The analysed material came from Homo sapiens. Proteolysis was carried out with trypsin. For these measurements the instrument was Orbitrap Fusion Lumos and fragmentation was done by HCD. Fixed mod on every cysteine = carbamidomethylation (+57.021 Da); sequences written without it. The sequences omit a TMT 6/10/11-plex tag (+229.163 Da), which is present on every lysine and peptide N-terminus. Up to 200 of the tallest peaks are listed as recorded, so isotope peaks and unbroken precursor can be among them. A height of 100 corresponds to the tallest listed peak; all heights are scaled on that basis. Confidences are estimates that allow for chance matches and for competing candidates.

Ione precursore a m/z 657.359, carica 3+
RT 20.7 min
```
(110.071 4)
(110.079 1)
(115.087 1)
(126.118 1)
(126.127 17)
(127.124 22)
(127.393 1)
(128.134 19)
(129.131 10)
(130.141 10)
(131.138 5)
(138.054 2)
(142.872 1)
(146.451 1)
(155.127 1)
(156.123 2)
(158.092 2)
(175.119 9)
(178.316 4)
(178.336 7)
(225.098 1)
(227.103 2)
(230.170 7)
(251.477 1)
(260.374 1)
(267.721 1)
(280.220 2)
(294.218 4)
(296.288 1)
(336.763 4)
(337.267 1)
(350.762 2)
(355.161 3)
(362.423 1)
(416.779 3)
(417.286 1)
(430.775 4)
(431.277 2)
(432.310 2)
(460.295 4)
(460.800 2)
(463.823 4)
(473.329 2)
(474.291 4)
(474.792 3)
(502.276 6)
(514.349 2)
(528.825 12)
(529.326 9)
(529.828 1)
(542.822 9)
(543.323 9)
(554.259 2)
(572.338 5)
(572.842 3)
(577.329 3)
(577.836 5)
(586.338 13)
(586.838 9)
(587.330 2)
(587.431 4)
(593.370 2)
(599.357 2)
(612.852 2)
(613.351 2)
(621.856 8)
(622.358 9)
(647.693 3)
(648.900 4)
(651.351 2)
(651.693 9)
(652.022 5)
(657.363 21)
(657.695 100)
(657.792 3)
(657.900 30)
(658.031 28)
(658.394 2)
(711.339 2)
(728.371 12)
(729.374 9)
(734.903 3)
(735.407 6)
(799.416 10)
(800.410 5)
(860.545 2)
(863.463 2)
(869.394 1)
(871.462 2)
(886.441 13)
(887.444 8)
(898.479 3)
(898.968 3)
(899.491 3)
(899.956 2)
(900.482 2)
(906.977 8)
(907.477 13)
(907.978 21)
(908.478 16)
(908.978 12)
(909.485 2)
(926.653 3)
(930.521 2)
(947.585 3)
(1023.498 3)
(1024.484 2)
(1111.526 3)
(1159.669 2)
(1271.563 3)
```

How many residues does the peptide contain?
The peptide has 13 residues.

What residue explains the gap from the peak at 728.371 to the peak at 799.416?
The observed gap, 71.045, agrees with the residue mass of alanine (A), 71.037.

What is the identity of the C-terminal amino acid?
Arginine, R.

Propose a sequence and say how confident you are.
KICSHSAPEQQAR
Estimated confidence: confident, 99%

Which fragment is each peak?
127.124: reporter; 657.363: parent(3+); 128.134: reporter; 126.127: reporter; 886.441: y_8; 586.338: b_6(2+); 728.371: y_6; 799.416: y_7; 129.131: reporter; 130.141: reporter; 622.358: b_7(2+) 13C; 651.693: parent-17(3+); 543.323: b_5(2+) 13C; 729.374: y_6 13C; 542.822: b_5(2+); 586.838: b_6(2+) 13C; 175.119: y_1; 887.444: y_8 13C; 621.856: b_7(2+); 230.170: tag ion; 502.276: y_4; 131.138: reporter; 652.022: parent-17(3+) 13C; 110.071: Imm-H; 474.291: b_4(2+); 430.775: b_3(2+); 294.218: b_1(2+); 587.431: b_1; 577.329: b_6-18(2+); 734.903: b_9(2+); 1023.498: y_9; 355.161: int(PEQ); 474.792: b_4(2+) 13C; 947.585: b_4; 898.479: b_12(2+); 613.351: b_7-17(2+); 711.339: y_6-17; 612.852: b_7-18(2+); 158.092: y_1-17; 350.762: b_2(2+); 227.103: int(PE); 554.259: int(PEQQA); 860.545: b_3; 651.351: parent-18(3+); 431.277: b_3(2+) 13C; 126.118: reporter; 225.098: int(SH)

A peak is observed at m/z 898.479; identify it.
The m/z 898.479 peak is b_12(2+), meaning the first 12 residues (KICSHSAPEQQA), charge 2+.

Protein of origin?
Surfeit locus protein 6 (SURF6, O75683), residues 17 to 29.

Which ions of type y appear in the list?
y1, y4, y6, y7, y8 and y9.